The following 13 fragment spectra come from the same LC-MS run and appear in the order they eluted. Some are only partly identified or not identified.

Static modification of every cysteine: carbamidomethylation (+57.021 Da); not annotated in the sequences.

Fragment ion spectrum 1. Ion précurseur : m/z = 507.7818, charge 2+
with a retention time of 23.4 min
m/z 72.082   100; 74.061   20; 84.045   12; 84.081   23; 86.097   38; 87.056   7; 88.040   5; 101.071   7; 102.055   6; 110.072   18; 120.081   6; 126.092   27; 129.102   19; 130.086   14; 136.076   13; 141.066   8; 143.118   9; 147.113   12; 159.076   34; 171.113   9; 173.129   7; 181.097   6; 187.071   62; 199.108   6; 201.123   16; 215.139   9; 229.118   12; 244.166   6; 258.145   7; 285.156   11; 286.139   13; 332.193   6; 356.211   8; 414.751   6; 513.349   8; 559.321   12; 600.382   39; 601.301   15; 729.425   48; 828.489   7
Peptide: DAVESIRPK
Confidence: 99%
Labelled peaks:
m/z 72.082   100 immonium V; 74.061   20 unassigned; 84.045   12 immonium E-18; 84.081   23 immonium K-17; 86.097   38 immonium L/I; 87.056   7 unassigned; 88.040   5 a1; 101.071   7 unassigned; 102.055   6 immonium E; 110.072   18 unassigned; 120.081   6 unassigned; 126.092   27 unassigned; 129.102   19 y1-18; 130.086   14 y1-17; 136.076   13 unassigned; 141.066   8 unassigned; 143.118   9 internal-AV-28; 147.113   12 y1; 159.076   34 a2; 171.113   9 internal-AV; 173.129   7 internal-SI-28; 181.097   6 unassigned; 187.071   62 b2; 199.108   6 unassigned; 201.123   16 internal-SI; 215.139   9 unassigned; 229.118   12 internal-VE; 244.166   6 y2; 258.145   7 a3; 285.156   11 unassigned; 286.139   13 b3; 332.193   6 unassigned; 356.211   8 y6-18(2+); 414.751   6 y7(2+); 513.349   8 y4; 559.321   12 unassigned; 600.382   39 y5; 601.301   15 unassigned; 729.425   48 y6; 828.489   7 y7

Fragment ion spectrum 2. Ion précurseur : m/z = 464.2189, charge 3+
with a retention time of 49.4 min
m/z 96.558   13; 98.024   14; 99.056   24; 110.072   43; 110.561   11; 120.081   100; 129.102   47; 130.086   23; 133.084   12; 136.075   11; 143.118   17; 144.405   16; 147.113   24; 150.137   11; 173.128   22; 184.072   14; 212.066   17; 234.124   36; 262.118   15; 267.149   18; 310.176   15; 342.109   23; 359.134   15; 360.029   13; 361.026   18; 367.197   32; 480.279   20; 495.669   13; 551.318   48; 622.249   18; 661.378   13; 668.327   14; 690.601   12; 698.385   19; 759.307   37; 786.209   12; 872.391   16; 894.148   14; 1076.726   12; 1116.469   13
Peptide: GSINFLHADCEK
Confidence: 90%
Labelled peaks:
m/z 96.558   13 unassigned; 98.024   14 unassigned; 99.056   24 unassigned; 110.072   43 immonium H; 110.561   11 unassigned; 120.081   100 immonium F; 129.102   47 y1-18; 130.086   23 y1-17; 133.084   12 unassigned; 136.075   11 unassigned; 143.118   17 unassigned; 144.405   16 unassigned; 147.113   24 y1; 150.137   11 unassigned; 173.128   22 unassigned; 184.072   14 unassigned; 212.066   17 unassigned; 234.124   36 unassigned; 262.118   15 unassigned; 267.149   18 unassigned; 310.176   15 unassigned; 342.109   23 unassigned; 359.134   15 unassigned; 360.029   13 unassigned; 361.026   18 unassigned; 367.197   32 unassigned; 480.279   20 unassigned; 495.669   13 unassigned; 551.318   48 unassigned; 622.249   18 y5; 661.378   13 unassigned; 668.327   14 unassigned; 690.601   12 unassigned; 698.385   19 unassigned; 759.307   37 y6; 786.209   12 unassigned; 872.391   16 y7; 894.148   14 unassigned; 1076.726   12 unassigned; 1116.469   13 y9-17

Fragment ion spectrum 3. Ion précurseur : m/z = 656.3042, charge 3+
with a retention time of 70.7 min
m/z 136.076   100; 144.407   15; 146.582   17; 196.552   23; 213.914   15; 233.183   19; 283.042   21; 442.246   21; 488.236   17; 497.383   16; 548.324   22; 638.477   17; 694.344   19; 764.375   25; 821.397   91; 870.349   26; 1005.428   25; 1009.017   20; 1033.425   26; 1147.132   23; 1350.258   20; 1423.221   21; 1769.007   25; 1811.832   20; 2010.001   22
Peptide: ENRFCYYIGATSDAATK
Confidence: 90%
Labelled peaks:
m/z 136.076   100 immonium Y; 144.407   15 unassigned; 146.582   17 unassigned; 196.552   23 unassigned; 213.914   15 unassigned; 233.183   19 unassigned; 283.042   21 unassigned; 442.246   21 unassigned; 488.236   17 y5-17; 497.383   16 unassigned; 548.324   22 unassigned; 638.477   17 unassigned; 694.344   19 unassigned; 764.375   25 y8; 821.397   91 y9; 870.349   26 b6; 1005.428   25 a7; 1009.017   20 unassigned; 1033.425   26 b7; 1147.132   23 unassigned; 1350.258   20 unassigned; 1423.221   21 unassigned; 1769.007   25 unassigned; 1811.832   20 unassigned; 2010.001   22 unassigned

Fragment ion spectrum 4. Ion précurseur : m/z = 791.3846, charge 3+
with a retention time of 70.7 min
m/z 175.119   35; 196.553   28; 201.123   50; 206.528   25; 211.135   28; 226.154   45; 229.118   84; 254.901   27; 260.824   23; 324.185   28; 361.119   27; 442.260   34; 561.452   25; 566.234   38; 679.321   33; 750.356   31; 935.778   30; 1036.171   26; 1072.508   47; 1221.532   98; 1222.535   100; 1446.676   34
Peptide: VEAGINDLNPKPENMAISCGSR
Confidence: 90%
Labelled peaks:
m/z 175.119   35 y1; 196.553   28 unassigned; 201.123   50 a2; 206.528   25 unassigned; 211.135   28 unassigned; 226.154   45 internal-PK; 229.118   84 b2; 254.901   27 unassigned; 260.824   23 unassigned; 324.185   28 unassigned; 361.119   27 unassigned; 442.260   34 unassigned; 561.452   25 unassigned; 566.234   38 y5; 679.321   33 y6; 750.356   31 y7; 935.778   30 unassigned; 1036.171   26 unassigned; 1072.508   47 y20(2+); 1221.532   98 y11; 1222.535   100 y11 isotope; 1446.676   34 y13

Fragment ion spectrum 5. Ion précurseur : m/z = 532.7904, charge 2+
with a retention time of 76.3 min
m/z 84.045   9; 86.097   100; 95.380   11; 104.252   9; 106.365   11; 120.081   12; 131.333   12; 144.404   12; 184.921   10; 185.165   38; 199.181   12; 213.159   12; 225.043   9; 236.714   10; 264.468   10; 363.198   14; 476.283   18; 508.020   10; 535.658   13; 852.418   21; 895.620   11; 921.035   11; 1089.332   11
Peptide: VLNDFLSTR
Confidence: 90%
Labelled peaks:
m/z 84.045   9 unassigned; 86.097   100 immonium L/I; 95.380   11 unassigned; 104.252   9 unassigned; 106.365   11 unassigned; 120.081   12 immonium F; 131.333   12 unassigned; 144.404   12 unassigned; 184.921   10 unassigned; 185.165   38 a2; 199.181   12 unassigned; 213.159   12 b2; 225.043   9 unassigned; 236.714   10 unassigned; 264.468   10 unassigned; 363.198   14 y3; 476.283   18 y4; 508.020   10 unassigned; 535.658   13 unassigned; 852.418   21 y7; 895.620   11 unassigned; 921.035   11 unassigned; 1089.332   11 unassigned

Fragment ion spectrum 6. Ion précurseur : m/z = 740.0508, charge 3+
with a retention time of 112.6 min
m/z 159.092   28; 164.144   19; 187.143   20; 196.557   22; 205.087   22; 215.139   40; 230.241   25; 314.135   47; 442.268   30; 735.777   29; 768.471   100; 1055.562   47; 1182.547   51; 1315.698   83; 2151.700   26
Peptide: LTFDPSEIPSFSEPTAVKPR
Confidence: 60%
Labelled peaks:
m/z 159.092   28 unassigned; 164.144   19 unassigned; 187.143   20 a2; 196.557   22 unassigned; 205.087   22 unassigned; 215.139   40 b2; 230.241   25 unassigned; 314.135   47 internal-PSE; 442.268   30 unassigned; 735.777   29 unassigned; 768.471   100 y7; 1055.562   47 unassigned; 1182.547   51 unassigned; 1315.698   83 y12; 2151.700   26 unassigned

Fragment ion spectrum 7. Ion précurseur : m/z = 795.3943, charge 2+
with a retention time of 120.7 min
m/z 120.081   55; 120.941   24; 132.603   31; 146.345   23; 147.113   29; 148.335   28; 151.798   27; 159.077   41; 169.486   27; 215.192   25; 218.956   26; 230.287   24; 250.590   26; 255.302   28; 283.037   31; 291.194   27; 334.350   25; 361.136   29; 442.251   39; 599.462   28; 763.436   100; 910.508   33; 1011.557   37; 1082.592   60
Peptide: ASSDFATFPVSSFVK
Confidence: 99%
Labelled peaks:
m/z 120.081   55 immonium F; 120.941   24 unassigned; 132.603   31 unassigned; 146.345   23 unassigned; 147.113   29 y1; 148.335   28 unassigned; 151.798   27 unassigned; 159.077   41 b2; 169.486   27 unassigned; 215.192   25 unassigned; 218.956   26 unassigned; 230.287   24 unassigned; 250.590   26 unassigned; 255.302   28 unassigned; 283.037   31 unassigned; 291.194   27 unassigned; 334.350   25 unassigned; 361.136   29 b4; 442.251   39 unassigned; 599.462   28 unassigned; 763.436   100 y7; 910.508   33 y8; 1011.557   37 y9; 1082.592   60 y10

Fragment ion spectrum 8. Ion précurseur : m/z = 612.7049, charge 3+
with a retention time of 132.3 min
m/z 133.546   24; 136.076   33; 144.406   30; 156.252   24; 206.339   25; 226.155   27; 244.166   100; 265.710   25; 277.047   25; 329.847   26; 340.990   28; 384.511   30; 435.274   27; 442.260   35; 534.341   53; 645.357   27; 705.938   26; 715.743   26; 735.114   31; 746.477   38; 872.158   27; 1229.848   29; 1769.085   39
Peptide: IIHAVLTDQVYLLLPK
Confidence: 90%
Labelled peaks:
m/z 133.546   24 unassigned; 136.076   33 immonium Y; 144.406   30 unassigned; 156.252   24 unassigned; 206.339   25 unassigned; 226.155   27 y2-18; 244.166   100 y2; 265.710   25 unassigned; 277.047   25 unassigned; 329.847   26 unassigned; 340.990   28 unassigned; 384.511   30 unassigned; 435.274   27 b4; 442.260   35 unassigned; 534.341   53 b5; 645.357   27 unassigned; 705.938   26 unassigned; 715.743   26 unassigned; 735.114   31 unassigned; 746.477   38 y6; 872.158   27 unassigned; 1229.848   29 unassigned; 1769.085   39 unassigned

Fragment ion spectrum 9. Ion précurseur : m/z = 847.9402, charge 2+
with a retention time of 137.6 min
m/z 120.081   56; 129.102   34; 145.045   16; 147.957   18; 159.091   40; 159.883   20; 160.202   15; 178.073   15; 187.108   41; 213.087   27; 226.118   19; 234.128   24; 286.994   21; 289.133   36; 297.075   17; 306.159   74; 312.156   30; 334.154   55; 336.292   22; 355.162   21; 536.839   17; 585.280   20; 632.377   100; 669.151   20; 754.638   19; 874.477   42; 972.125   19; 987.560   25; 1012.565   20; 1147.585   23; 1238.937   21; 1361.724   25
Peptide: WFLTCINQPQFLK
Confidence: 90%
Labelled peaks:
m/z 120.081   56 immonium F; 129.102   34 y1-18; 145.045   16 unassigned; 147.957   18 unassigned; 159.091   40 immonium W; 159.883   20 unassigned; 160.202   15 unassigned; 178.073   15 unassigned; 187.108   41 unassigned; 213.087   27 unassigned; 226.118   19 internal-QP; 234.128   24 unassigned; 286.994   21 unassigned; 289.133   36 unassigned; 297.075   17 unassigned; 306.159   74 a2; 312.156   30 unassigned; 334.154   55 b2; 336.292   22 unassigned; 355.162   21 unassigned; 536.839   17 unassigned; 585.280   20 unassigned; 632.377   100 y5; 669.151   20 unassigned; 754.638   19 unassigned; 874.477   42 y7; 972.125   19 unassigned; 987.560   25 y8; 1012.565   20 unassigned; 1147.585   23 y9; 1238.937   21 unassigned; 1361.724   25 y11

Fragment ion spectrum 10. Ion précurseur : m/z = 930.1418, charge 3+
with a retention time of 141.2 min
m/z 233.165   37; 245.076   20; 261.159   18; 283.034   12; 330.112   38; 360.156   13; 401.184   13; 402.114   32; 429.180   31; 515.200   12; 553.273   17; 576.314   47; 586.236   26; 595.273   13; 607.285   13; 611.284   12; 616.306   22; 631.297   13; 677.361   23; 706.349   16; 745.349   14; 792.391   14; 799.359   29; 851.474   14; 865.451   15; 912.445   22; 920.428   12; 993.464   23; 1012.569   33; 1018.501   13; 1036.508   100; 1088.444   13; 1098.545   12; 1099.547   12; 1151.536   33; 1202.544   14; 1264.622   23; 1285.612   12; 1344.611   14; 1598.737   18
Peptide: VPNNNLAKPDFSNLLDPFDTPAFNK
Confidence: 90%
Labelled peaks:
m/z 233.165   37 unassigned; 245.076   20 unassigned; 261.159   18 y2; 283.034   12 unassigned; 330.112   38 unassigned; 360.156   13 internal-PDF; 401.184   13 unassigned; 402.114   32 unassigned; 429.180   31 unassigned; 515.200   12 unassigned; 553.273   17 internal-PNNNL; 576.314   47 y5; 586.236   26 unassigned; 595.273   13 unassigned; 607.285   13 unassigned; 611.284   12 unassigned; 616.306   22 unassigned; 631.297   13 unassigned; 677.361   23 y6; 706.349   16 b13(2+); 745.349   14 unassigned; 792.391   14 y7; 799.359   29 unassigned; 851.474   14 b8; 865.451   15 unassigned; 912.445   22 unassigned; 920.428   12 unassigned; 993.464   23 unassigned; 1012.569   33 unassigned; 1018.501   13 y9-18; 1036.508   100 y9; 1088.444   13 unassigned; 1098.545   12 b20-17(2+); 1099.547   12 unassigned; 1151.536   33 y10; 1202.544   14 unassigned; 1264.622   23 y11; 1285.612   12 unassigned; 1344.611   14 unassigned; 1598.737   18 unassigned

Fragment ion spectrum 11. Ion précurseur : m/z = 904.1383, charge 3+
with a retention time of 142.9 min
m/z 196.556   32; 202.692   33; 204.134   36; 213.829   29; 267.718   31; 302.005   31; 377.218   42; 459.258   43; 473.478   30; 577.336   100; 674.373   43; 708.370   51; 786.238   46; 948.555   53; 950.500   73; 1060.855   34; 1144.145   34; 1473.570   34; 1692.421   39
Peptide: TKFPLTFIPEANCQILEMPYIGK
Confidence: 90%
Labelled peaks:
m/z 196.556   32 unassigned; 202.692   33 unassigned; 204.134   36 y2; 213.829   29 unassigned; 267.718   31 unassigned; 302.005   31 unassigned; 377.218   42 b3; 459.258   43 internal-FPLT; 473.478   30 unassigned; 577.336   100 y5; 674.373   43 unassigned; 708.370   51 y6; 786.238   46 unassigned; 948.555   53 b8; 950.500   73 y8; 1060.855   34 unassigned; 1144.145   34 unassigned; 1473.570   34 unassigned; 1692.421   39 unassigned

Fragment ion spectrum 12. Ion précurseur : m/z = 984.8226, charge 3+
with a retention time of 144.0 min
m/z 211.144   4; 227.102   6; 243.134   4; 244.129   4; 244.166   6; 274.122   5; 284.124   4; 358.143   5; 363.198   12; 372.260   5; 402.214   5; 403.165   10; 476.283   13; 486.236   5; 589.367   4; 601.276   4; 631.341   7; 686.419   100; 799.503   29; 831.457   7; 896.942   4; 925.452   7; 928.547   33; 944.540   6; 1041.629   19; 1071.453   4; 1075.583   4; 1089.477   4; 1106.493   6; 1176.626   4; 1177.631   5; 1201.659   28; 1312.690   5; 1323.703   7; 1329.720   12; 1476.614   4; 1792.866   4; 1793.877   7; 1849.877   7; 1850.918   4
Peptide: VVFGPEMVMLGPDEQFTMLSLSGDKPK
Confidence: 90%
Labelled peaks:
m/z 211.144   4 unassigned; 227.102   6 unassigned; 243.134   4 unassigned; 244.129   4 unassigned; 244.166   6 y2; 274.122   5 unassigned; 284.124   4 unassigned; 358.143   5 unassigned; 363.198   12 unassigned; 372.260   5 y3; 402.214   5 unassigned; 403.165   10 unassigned; 476.283   13 unassigned; 486.236   5 unassigned; 589.367   4 unassigned; 601.276   4 unassigned; 631.341   7 y6; 686.419   100 unassigned; 799.503   29 unassigned; 831.457   7 y8; 896.942   4 y16(2+); 925.452   7 y17(2+); 928.547   33 unassigned; 944.540   6 y9; 1041.629   19 unassigned; 1071.453   4 unassigned; 1075.583   4 y10; 1089.477   4 unassigned; 1106.493   6 unassigned; 1176.626   4 y11; 1177.631   5 y11 isotope; 1201.659   28 unassigned; 1312.690   5 unassigned; 1323.703   7 y12; 1329.720   12 unassigned; 1476.614   4 unassigned; 1792.866   4 y16; 1793.877   7 y16 isotope; 1849.877   7 unassigned; 1850.918   4 unassigned

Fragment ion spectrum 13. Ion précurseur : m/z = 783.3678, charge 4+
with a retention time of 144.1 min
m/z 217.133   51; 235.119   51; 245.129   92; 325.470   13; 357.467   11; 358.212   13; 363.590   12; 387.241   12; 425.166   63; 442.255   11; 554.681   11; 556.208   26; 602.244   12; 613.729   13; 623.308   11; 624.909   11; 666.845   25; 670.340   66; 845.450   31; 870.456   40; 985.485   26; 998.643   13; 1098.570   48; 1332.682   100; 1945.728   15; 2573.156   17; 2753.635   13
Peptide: EPTDMCSWYTGLPFIPHLDSLPHFNR
Confidence: 60%
Labelled peaks:
m/z 217.133   51 internal-PF-28; 235.119   51 internal-PH; 245.129   92 internal-PF; 325.470   13 unassigned; 357.467   11 unassigned; 358.212   13 internal-LPF; 363.590   12 unassigned; 387.241   12 unassigned; 425.166   63 b4-18; 442.255   11 unassigned; 554.681   11 unassigned; 556.208   26 b5-18; 602.244   12 unassigned; 613.729   13 unassigned; 623.308   11 unassigned; 624.909   11 unassigned; 666.845   25 y11(2+); 670.340   66 y5; 845.450   31 y14(2+); 870.456   40 y7; 985.485   26 y8; 998.643   13 unassigned; 1098.570   48 y9; 1332.682   100 y11; 1945.728   15 unassigned; 2573.156   17 unassigned; 2753.635   13 unassigned

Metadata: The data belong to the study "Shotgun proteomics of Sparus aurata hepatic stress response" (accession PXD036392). Taxonomy: Sparus aurata. The enzyme used for digestion was trypsin. Instrument = Q Exactive.